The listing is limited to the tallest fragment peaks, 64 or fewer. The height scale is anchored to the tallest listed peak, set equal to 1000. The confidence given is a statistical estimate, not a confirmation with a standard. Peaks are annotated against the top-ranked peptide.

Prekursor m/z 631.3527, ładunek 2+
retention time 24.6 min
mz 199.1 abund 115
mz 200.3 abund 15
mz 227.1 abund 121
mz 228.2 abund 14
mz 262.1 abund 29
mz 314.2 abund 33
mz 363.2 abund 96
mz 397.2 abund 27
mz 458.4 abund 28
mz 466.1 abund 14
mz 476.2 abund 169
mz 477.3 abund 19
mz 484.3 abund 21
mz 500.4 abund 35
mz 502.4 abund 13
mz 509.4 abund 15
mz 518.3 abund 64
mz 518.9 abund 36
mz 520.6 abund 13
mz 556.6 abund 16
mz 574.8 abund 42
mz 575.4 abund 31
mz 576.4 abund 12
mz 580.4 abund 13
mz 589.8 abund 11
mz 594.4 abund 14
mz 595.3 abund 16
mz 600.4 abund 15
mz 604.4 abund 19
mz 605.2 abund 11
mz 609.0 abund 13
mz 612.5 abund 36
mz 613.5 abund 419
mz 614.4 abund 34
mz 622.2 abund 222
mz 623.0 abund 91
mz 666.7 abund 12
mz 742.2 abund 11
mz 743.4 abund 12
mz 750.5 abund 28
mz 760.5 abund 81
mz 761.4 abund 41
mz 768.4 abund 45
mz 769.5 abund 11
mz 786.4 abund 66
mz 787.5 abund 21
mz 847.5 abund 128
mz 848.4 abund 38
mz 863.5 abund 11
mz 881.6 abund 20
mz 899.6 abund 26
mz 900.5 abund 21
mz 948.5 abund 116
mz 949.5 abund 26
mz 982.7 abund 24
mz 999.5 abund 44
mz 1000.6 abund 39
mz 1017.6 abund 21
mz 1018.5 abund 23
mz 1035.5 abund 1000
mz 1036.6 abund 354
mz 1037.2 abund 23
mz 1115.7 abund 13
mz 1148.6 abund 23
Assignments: 262.1 is y2, 363.2 is y3, 476.2 is y4, 575.4 is y5, 760.5 is y7, 847.5 is y8, 948.5 is y9, 1035.5 is y10, 518.3 is y10^2, 1148.6 is y11, 574.8 is y11^2, 227.1 is b2, 314.2 is b3, 786.4 is b8, 899.6 is b9, 1000.6 is b10, 458.4 is y4-H2O, 1017.6 is y10-H2O, 1018.5 is y10-NH3, 397.2 is b4-H2O, 484.3 is b5-H2O, 612.5 is b6-H2O, 768.4 is b8-H2O, 881.6 is b9-H2O, 982.7 is b10-H2O, 199.1 is a2, 622.2 is parent-H2O^2, 477.3 is y4 13C, 576.4 is y5 13C, 761.4 is y7 13C, 787.5 is b8 13C, 848.4 is y8 13C, 949.5 is y9 13C, 1036.6 is y10 13C
What it could be: {"IISTSQGVLTDK": 0.99}
Modifications: none | Elemental formula: C54H96N14O20 | Theoretical neutral mass: 1260.6925 Da | Precursor mass error: -1.3 ppm | Share of listed intensity explained: 76% | Bonds covered: 9 of 11 | From protein: Small ribosomal subunit protein uS8 (rpsH, P12879) | Protein positions: 105-116 | Protein's organism: Bacillus subtilis | Residues the ladder does not order: Q6-G7, D11-K12

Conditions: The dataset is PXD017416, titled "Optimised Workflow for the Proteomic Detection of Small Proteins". The analysed material came from Bacillus subtilis subsp. subtilis str. 168. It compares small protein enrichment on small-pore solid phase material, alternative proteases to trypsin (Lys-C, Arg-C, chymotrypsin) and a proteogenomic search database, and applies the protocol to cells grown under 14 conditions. Sample details: strain: 168 trp+; material: cells (intracellular proteins); extract: Lys-C digest; method: LTQ Orbitrap Elite, CID. Proteolysis: trypsin. For these spectra the fragmentation method was CID. Low-resolution MS/MS; allow 0.5 m/z on fragment masses.